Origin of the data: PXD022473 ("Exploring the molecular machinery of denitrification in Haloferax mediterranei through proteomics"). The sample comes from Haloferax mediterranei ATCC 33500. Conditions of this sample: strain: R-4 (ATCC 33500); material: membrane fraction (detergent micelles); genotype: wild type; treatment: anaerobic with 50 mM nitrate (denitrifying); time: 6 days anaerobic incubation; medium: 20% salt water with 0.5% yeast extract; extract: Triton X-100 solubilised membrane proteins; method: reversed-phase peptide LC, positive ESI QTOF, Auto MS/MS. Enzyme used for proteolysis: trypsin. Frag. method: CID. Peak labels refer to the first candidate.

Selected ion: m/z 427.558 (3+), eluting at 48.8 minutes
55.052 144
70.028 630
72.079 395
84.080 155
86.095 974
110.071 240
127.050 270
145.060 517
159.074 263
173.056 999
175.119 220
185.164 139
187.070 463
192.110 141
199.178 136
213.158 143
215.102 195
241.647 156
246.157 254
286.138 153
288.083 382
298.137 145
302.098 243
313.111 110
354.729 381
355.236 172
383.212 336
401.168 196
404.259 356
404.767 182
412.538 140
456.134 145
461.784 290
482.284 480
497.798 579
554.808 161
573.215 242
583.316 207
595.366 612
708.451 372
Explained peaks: 72.079 imm. V; 86.095 imm. L/I; 110.071 imm. H; 145.060 a2; 173.056 b2; 175.119 y1; 185.164 internal VI-CO; 187.070 internal DA; 192.110 y3++; 213.158 internal VI; 215.102 internal DV; 241.647 y4++; 246.157 y2; 286.138 internal ADV; 288.083 b3; 302.098 internal DAD; 354.729 y6++; 383.212 y3; 401.168 internal DADV; 404.259 y7++; 456.134 b5-H2O; 461.784 y8++; 482.284 y4; 554.808 y10++; 573.215 b6; 583.316 y11++; 595.366 y5; 708.451 y6
Candidate sequences:
  N[+0.9840]GDADVILVHAR [very strong, 99%]
Modifications: deamidation on N1 | Chemical formula: C54H89N17O19 | Intensity explained: 76% | Cleavages seen: 11 of 11 | Precursor neutral mass: 1279.652 Da | Residues the ladder does not order: none